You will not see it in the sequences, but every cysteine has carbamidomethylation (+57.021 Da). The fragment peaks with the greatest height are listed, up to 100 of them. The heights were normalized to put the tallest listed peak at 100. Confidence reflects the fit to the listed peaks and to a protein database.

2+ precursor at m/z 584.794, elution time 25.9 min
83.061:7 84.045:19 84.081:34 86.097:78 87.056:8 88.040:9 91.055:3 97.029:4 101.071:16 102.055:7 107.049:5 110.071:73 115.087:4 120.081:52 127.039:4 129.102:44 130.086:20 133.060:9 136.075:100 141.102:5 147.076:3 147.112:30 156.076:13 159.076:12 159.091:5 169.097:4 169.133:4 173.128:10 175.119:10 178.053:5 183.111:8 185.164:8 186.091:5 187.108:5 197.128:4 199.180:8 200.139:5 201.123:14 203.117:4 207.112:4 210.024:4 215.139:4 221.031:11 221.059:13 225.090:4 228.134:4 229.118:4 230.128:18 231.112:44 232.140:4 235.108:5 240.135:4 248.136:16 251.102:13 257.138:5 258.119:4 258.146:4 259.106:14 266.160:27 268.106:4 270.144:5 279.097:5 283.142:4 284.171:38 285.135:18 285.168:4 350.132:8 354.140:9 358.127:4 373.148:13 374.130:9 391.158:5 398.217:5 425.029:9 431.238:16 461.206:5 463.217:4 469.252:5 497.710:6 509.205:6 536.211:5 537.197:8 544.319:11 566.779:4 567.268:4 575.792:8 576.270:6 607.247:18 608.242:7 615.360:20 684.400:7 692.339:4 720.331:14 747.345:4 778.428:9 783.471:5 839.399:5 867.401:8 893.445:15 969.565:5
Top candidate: QFDYALFHK [0.99]
Chemical formula: C57H77N13O14
Monoisotopic mass: 1167.5713 Da
Matched intensity: 68%
Bond coverage: 7 of 8
Protein's organism: Plasmodium falciparum
Stretches of unproven order: Q1-F2
Assigned peaks: 136.08 (imm Y); 86.10 (imm L/I); 110.07 (imm H); 120.08 (imm F); 129.10 (y1-H2O); 284.17 (y2); 84.08 (imm K-NH3); 147.11 (y1); 266.16 (y2-H2O); 615.36 (y5); 130.09 (y1-NH3); 84.05 (imm Q-NH3); 607.25 (b5-H2O); 285.14 (internal FH); 101.07 (a1); 431.24 (y3); 248.14 (a2); 893.45 (y7); 259.11 (b2-NH3); 720.33 (b6-H2O); 373.15 (b3-H2O); 251.10 (internal DY-CO); 544.32 (y4); 88.04 (imm D); 778.43 (y6); 374.13 (b3-NH3); 350.13 (internal DYA); 575.79 (prec-H2O++); 537.20 (b4-NH3); 867.40 (b7-H2O); 608.24 (b5-NH3); 576.27 (prec-NH3++); 398.22 (internal LFH); 536.21 (b4-H2O); 257.14 (internal FH-CO); 469.25 (internal ALFH); 391.16 (b3); 279.10 (internal DY); 235.11 (internal YA); 207.11 (internal YA-CO); 258.12 (b2-H2O); 463.22 (internal DYAL)

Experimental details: The sample was sourced from Plasmodium falciparum 3D7. Sample conditions: treatment: Myc-Trap immunoprecipitation; extract: anti-Myc immunoprecipitate eluate. Digest: trypsin. Acquired on Q Exactive HF with HCD.